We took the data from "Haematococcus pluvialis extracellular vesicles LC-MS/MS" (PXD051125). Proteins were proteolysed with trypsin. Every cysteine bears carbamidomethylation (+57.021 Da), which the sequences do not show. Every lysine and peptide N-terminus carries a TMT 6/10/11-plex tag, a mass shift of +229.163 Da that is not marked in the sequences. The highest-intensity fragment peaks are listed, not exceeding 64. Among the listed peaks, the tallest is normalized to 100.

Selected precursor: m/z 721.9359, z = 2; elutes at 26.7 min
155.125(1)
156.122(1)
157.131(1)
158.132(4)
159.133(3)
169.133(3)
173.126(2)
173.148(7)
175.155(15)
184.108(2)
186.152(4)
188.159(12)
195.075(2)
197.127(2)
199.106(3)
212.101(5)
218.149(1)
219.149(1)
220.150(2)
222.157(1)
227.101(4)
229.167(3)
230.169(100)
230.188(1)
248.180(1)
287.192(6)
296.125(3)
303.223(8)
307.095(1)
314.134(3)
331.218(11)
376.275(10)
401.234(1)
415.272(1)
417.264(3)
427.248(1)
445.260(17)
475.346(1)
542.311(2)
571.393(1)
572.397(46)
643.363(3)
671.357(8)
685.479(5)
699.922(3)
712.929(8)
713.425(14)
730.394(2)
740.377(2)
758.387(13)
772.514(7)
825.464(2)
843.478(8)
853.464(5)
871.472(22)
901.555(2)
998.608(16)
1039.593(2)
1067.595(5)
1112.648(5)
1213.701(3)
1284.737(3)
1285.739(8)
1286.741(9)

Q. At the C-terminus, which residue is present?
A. Lysine (K)

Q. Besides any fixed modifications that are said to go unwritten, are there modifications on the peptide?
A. No, none.

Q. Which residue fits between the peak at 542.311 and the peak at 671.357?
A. The peaks are 129.046 apart, matching glutamate (E) with residue mass 129.043.

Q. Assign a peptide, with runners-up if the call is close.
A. {"TNPESIPVK": "99%"}

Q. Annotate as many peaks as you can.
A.
169.133: int. PV-CO
184.108: int. NP-CO
197.127: int. PV
199.106: int. PE-CO
212.101: int. NP
227.101: int. PE
230.169: intact tag
296.125: int. PES-H2O
303.223: a1+
314.134: int. PES
331.218: b1+
376.275: y1+
417.264: a2+
427.248: b2-H2O+
445.260: b2+
475.346: y2+
542.311: b3+
572.397: y3+
643.363: a4+
671.357: b4+
685.479: y4+
712.929: p-H2O++
713.425: p-NH3++
730.394: a5+
740.377: b5-H2O+
758.387: b5+
772.514: y5+
843.478: a6+
853.464: b6-H2O+
871.472: b6+
901.555: y6+
998.608: y7+
1039.593: a8+
1067.595: b8+
1112.648: y8+